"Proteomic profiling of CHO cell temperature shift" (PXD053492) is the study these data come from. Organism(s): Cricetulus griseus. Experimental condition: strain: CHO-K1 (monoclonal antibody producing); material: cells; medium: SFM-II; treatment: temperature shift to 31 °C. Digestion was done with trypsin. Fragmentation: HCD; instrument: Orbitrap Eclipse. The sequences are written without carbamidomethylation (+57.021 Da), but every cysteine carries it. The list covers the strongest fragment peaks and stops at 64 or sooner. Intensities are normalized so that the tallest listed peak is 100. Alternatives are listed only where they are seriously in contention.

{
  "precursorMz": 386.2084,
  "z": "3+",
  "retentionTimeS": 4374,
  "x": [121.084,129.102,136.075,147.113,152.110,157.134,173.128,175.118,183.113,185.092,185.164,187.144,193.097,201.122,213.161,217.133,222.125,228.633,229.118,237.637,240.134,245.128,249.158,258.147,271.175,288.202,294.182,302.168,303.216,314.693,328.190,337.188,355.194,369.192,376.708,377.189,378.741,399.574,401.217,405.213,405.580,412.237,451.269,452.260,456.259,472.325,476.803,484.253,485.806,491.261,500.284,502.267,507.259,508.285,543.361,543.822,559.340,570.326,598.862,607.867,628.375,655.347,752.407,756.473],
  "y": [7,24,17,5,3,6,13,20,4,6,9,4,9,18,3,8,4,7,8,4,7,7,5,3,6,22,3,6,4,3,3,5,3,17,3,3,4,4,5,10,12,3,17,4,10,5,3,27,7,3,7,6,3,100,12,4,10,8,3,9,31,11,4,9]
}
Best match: EKFPFGYIR 0.99
Chemical formula: C57H81N13O13; Theoretical neutral mass: 1155.6077 Da; Share of listed intensity explained: 44%; Protein: Leukocyte elastase inhibitor (Serpinb1, G3GWX6); Taxon: Cricetulus griseus
Peaks accounted for: 175.118 -> y1 +R, 288.202 -> y2 +I, 451.269 -> y3 +Y, 508.285 -> y4 +G, 655.347 -> y5 +F, 752.407 -> y6 +P, 376.708 -> y6++, 258.147 -> b2 +EK, 405.213 -> b3 +F, 502.267 -> b4 +P, 271.175 -> y2-NH3, 491.261 -> y4-NH3, 240.134 -> b2-H2O, 484.253 -> b4-H2O, 217.133 -> FP-CO internal, 245.128 -> FP internal, 136.075 -> Imm-Y